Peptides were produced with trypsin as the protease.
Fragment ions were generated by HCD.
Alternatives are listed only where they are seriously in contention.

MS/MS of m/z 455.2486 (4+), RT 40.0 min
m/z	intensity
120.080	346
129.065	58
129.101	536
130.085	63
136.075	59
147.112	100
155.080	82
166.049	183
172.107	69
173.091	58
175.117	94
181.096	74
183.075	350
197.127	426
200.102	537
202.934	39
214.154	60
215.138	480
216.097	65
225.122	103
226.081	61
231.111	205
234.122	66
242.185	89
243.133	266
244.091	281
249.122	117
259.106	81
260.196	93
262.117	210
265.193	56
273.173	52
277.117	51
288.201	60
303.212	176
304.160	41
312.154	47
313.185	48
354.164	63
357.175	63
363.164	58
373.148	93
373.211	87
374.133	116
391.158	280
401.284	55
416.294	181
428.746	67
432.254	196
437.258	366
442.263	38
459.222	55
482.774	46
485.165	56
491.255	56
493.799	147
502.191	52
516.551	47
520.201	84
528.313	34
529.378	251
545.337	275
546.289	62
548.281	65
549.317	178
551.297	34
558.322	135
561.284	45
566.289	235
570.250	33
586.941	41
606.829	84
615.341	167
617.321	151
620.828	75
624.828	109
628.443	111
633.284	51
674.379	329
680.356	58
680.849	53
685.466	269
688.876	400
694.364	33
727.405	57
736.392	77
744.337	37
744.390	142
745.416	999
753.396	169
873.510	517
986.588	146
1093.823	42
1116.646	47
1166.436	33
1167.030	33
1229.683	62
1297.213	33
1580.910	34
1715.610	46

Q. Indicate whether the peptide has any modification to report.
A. Yes, the peptide bears deamidation on Q7.

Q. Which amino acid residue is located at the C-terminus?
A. Lysine, written K.

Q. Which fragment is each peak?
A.
y1	147.112
y2	303.212
y3	432.254
y4	545.337
y4^2	273.173
y5	674.379
y6	745.416
y6^2	373.211
y7	873.510
y7^2	437.258
y8	986.588
y8^2	493.799
y9^2	558.322
y10	1229.683
y10^2	615.341
y11^2	688.876
y12^2	753.396
b2	200.102
b3	313.185
y1-H2O	129.101
y1-NH3	130.085
y4-NH3	528.313
y6-H2O	727.405
y7-NH3^2	428.746
y9-H2O^2	549.317
y10-NH3^2	606.829
y11-NH3^2	680.356
y12-H2O^2	744.390
b2-NH3	183.075
a2	172.107
internal LE-CO	215.138
internal NQ(deam)-CO	216.097
internal LE-H2O	225.122
internal FN-CO	234.122
internal IK	242.185
internal LE	243.133
internal NQ(deam)	244.091
internal EF-CO	249.122
internal EF-H2O	259.106
internal FN	262.117
internal EF	277.117
internal NQ(deam)I	357.175
internal EFN-H2O	373.148
internal EFN	391.158
internal Q(deam)IKA	442.263
internal EFNQ(deam)	520.201
immonium F	120.080

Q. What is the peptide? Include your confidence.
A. AQLEFNQ(deam)IKAEIERK, probability 90% or AQLEFN(deam)QIKAEIERK, probability 5%
The fragments leave the site open.

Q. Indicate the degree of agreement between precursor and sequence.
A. Taking 455.2494 as the calculated m/z, the error equals -1.7 ppm.

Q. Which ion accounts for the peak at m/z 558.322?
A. You are looking at y9^2 at m/z 558.322, which corresponds to the last 9 residues (QIKAEIERK), charge 2+.